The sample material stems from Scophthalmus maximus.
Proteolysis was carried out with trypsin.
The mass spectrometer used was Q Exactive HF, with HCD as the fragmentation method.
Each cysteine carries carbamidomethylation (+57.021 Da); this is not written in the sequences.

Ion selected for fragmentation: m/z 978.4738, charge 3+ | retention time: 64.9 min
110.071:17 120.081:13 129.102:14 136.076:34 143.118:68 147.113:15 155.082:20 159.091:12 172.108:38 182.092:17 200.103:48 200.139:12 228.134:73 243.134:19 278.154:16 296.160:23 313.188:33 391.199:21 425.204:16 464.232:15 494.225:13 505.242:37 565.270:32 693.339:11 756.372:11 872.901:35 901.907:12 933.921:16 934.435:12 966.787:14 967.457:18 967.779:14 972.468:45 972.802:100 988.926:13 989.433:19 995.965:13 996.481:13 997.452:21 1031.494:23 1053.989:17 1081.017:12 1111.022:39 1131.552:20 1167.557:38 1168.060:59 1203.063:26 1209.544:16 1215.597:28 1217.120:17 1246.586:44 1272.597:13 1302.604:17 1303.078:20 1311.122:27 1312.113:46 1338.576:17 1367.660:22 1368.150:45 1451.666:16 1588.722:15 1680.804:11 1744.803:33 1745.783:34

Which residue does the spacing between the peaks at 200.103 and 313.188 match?
Delta = 113.085; match: leucine or isoleucine (L/I) (residue mass 113.084).

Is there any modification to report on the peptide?
Negative.

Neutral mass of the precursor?
M = (m/z − 1.00728) × 3 = 2932.400 Da.

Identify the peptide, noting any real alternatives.
QALESALNIQNYHLECNEIQTWMK
Confidence: 99%

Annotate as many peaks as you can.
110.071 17 imm. H
120.081 13 unassigned
129.102 14 y1-H2O
136.076 34 imm. Y
143.118 68 unassigned
147.113 15 y1
155.082 20 unassigned
159.091 12 imm. W
172.108 38 a2
182.092 17 b2-H2O
200.103 48 b2
200.139 12 int(LN-CO)
228.134 73 int(LN)
243.134 19 int(LE)
278.154 16 y2
296.160 23 b3-NH3
313.188 33 b3
391.199 21 unassigned
425.204 16 b4-NH3
464.232 15 y3
494.225 13 unassigned
505.242 37 unassigned
565.270 32 y4
693.339 11 y5
756.372 11 unassigned
872.901 35 unassigned
901.907 12 unassigned
933.921 16 unassigned
934.435 12 b16-NH3²⁺
966.787 14 unassigned
967.457 18 unassigned
967.779 14 unassigned
972.468 45 precursor-H2O³⁺
972.802 100 precursor-NH3³⁺
988.926 13 y15-NH3²⁺
989.433 19 y15-NH3²⁺ isotope
995.965 13 unassigned
996.481 13 unassigned
997.452 21 y15²⁺
1031.494 23 y8-H2O
1053.989 17 y16²⁺
1081.017 12 unassigned
1111.022 39 y17²⁺
1131.552 20 unassigned
1167.557 38 y18²⁺
1168.060 59 y18²⁺ isotope
1203.063 26 y19²⁺
1209.544 16 y9
1215.597 28 unassigned
1217.120 17 unassigned
1246.586 44 y20²⁺
1272.597 13 unassigned
1302.604 17 y21-NH3²⁺
1303.078 20 unassigned
1311.122 27 y21²⁺
1312.113 46 unassigned
1338.576 17 y10
1367.660 22 y22²⁺
1368.150 45 y22²⁺ isotope
1451.666 16 y11
1588.722 15 y12
1680.804 11 unassigned
1744.803 33 unassigned
1745.783 34 unassigned

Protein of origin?
Spectrin beta chain (F2P81_008765, A0A6A4T577), residues 1010 to 1033 (not unique: other genes encoding it, 2).

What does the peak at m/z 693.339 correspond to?
m/z 693.339 corresponds to y5, i.e. the last 5 residues (QTWMK), charge 1+.

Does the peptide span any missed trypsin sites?
Count: 0.

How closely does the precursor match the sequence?
Referenced to the computed m/z of 978.4689, the error is +5.0 ppm.